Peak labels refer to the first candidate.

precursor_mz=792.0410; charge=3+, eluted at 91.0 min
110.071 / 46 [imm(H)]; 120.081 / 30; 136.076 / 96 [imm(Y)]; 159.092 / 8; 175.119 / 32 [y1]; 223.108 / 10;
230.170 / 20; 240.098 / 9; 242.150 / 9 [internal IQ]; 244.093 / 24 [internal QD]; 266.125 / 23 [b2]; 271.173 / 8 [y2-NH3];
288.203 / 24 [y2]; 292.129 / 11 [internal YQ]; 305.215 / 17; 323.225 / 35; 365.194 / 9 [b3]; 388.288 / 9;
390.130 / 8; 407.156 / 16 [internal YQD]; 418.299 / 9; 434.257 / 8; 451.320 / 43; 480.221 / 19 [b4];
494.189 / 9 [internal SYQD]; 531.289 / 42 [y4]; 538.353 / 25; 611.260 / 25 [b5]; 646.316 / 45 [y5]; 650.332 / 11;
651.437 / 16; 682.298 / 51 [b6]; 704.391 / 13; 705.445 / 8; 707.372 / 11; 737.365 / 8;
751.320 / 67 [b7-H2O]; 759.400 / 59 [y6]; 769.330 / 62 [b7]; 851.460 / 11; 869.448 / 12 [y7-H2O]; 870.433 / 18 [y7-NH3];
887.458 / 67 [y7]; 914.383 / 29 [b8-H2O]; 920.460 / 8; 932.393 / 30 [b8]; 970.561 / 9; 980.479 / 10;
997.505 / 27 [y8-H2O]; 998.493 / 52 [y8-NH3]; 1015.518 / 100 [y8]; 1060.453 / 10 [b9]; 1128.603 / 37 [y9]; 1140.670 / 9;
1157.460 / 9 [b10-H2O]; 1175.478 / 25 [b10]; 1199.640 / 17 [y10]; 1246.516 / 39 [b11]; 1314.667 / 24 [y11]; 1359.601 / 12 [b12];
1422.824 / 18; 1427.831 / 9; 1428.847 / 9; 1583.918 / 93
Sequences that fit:
  HQVDMASYQDAIQQLDNELR, 99%
Calculated mass: 2373.1019 Da; Error: -0.3 ppm; Intensity explained: 71%; Backbone bonds with an ion: 17 of 19; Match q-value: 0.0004; Protein: Neurofilament heavy polypeptide (Nefh, P16884); Residues: 349-368; Protein's organism: Rattus norvegicus; Neutral mass: 2373.101 Da; Order not shown by the fragments: H1-Q2, N17-E18

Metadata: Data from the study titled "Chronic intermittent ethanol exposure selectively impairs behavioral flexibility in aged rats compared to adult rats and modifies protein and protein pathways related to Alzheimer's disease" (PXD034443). The sample under study is from Rattus norvegicus. Proteins were digested with trypsin. The instrument was Q Exactive HF.